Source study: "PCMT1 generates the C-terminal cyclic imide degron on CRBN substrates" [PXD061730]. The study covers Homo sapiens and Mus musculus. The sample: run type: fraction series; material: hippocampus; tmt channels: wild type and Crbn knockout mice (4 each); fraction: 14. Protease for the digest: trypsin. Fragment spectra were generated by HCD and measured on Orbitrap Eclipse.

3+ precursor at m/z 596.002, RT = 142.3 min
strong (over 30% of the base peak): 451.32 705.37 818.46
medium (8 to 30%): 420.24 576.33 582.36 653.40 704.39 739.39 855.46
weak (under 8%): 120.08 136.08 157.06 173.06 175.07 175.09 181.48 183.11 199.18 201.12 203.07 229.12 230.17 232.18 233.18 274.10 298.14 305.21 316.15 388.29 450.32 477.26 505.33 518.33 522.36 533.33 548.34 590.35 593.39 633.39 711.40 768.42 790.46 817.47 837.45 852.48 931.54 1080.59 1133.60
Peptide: (+304.21)-DIGN(+0.98)IISDAMK(+304.21) - 0.99
Formula: C65[13C]14H134N14[15N]4O25S
Backbone bonds with an ion: 10 of 10
From protein: 60 kDa heat shock protein, mitochondrial (Hspd1, P63038)
Position in protein: 181-191
Measured neutral mass: 1784.984 Da
Interpreted peaks:
173.06 → int GN(+0.98)
175.07 → int SD-CO
183.11 → int IS-H2O
201.12 → int IS
203.07 → int SD
229.12 → int N(+0.98)I
274.10 → int SDA
298.14 → int ISD-H2O
305.21 → tag ion
316.15 → int ISD
420.24 → b_1
451.32 → y_1
505.33 → a_2
533.33 → b_2
582.36 → y_2
590.35 → b_3
653.40 → y_3
705.37 → b_4
768.42 → y_4
790.46 → a_5
818.46 → b_5
837.45 → y_5-H2O
855.46 → y_5
931.54 → b_6
1133.60 → b_8